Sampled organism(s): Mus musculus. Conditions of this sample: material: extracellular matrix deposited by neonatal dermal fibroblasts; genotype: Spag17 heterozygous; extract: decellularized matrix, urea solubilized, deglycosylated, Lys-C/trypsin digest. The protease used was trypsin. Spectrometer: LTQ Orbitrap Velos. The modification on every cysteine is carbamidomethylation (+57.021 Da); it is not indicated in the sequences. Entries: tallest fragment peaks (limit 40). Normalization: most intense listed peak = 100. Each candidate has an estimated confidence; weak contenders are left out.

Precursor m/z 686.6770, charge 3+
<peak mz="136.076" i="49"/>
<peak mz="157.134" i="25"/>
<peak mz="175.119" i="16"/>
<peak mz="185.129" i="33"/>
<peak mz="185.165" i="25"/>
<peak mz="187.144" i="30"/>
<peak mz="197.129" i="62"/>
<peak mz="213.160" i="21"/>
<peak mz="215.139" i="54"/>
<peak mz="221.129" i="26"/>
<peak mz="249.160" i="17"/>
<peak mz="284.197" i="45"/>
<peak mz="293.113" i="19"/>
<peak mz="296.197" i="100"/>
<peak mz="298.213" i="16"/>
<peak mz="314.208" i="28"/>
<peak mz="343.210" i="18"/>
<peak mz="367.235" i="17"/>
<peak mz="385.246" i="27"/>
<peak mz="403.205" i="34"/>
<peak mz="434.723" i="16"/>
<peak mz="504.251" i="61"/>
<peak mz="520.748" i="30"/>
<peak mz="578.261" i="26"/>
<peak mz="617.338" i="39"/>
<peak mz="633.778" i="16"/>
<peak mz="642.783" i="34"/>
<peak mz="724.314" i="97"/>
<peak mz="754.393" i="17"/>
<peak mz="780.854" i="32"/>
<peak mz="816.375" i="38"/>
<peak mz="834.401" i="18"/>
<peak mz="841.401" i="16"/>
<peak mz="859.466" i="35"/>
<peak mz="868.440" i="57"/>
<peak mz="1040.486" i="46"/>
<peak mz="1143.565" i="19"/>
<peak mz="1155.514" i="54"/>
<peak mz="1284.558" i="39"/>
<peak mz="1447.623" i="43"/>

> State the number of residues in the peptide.
20 amino acid residues.

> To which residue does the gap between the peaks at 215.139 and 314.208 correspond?
Gap of 99.069 observed, consistent with residue mass 99.068 for valine (V).

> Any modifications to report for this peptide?
No, nothing to report.

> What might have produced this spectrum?
ITVIAIYEDGDGGHLTGNGR
Chance of being right: 0.99

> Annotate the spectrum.
175.119: y_1, 403.205: y_4, 504.251: y_5, 617.338: y_6, 754.393: y_7, 868.440: y_9, 434.723: y_9++, 1040.486: y_11, 520.748: y_11++, 1155.514: y_12, 578.261: y_12++, 1284.558: y_13, 642.783: y_13++, 1447.623: y_14, 724.314: y_14++, 780.854: y_15++, 816.375: y_16++, 215.139: b_2, 314.208: b_3, 633.778: y_13-H2O++, 197.129: b_2-H2O, 296.197: b_3-H2O, 187.144: a_2, 157.134: internal IA-CO, 185.129: internal IA, 185.165: internal VI-CO, 213.160: internal VI, 284.197: internal VIA, 293.113: internal YE, 298.213: internal IAI, 385.246: internal TVIA, 136.076: immonium Y

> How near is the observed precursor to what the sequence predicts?
That is an error of -4.2 ppm, since the calculated m/z is 686.6799.

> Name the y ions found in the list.
y1, y4, y5, y6, y7, y9, y11, y12, y13, y14, y15 and y16.

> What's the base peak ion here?
The ion at m/z 296.197 is b_3-H2O, corresponding to the first 3 residues (ITV), charge 1+ after loss of water.

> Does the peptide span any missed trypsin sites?
Missed sites: 0.